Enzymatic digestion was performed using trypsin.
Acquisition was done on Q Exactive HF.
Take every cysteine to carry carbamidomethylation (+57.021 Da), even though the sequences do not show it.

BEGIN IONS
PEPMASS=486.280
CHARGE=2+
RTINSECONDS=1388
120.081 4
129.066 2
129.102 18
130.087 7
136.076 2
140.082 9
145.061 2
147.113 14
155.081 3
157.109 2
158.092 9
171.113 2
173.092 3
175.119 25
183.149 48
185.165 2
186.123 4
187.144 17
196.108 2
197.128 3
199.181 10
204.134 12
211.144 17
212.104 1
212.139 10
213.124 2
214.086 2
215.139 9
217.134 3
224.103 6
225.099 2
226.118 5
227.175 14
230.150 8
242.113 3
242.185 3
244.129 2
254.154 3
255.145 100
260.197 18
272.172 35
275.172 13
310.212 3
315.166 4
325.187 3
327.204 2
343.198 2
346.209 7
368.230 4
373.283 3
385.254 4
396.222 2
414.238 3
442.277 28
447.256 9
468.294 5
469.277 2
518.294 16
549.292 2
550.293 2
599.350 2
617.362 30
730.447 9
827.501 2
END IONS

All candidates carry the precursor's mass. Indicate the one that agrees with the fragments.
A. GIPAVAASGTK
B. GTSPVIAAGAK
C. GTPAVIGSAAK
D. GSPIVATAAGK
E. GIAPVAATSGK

Answer: D
b and y ions that find a matching peak: 2 for A, 3 for B, 1 for C, 11 for D and 3 for E.

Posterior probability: 99%
Explained peaks: 617.362 y_7, 129.102 y_1-H2O, 518.294 y_6, 147.113 y_1, 275.172 y_3, 204.134 y_2, 447.256 y_5, 730.447 y_8, 346.209 y_4, 130.087 y_1-NH3, 224.103 b_3-H2O, 226.118 internal ATA-H2O, 315.166 internal ATAA, 186.123 y_2-H2O, 310.212 internal PIV, 242.113 b_3, 244.129 internal ATA, 145.061 b_2, 343.198 internal VATA, 599.350 y_7-H2O, 827.501 y_9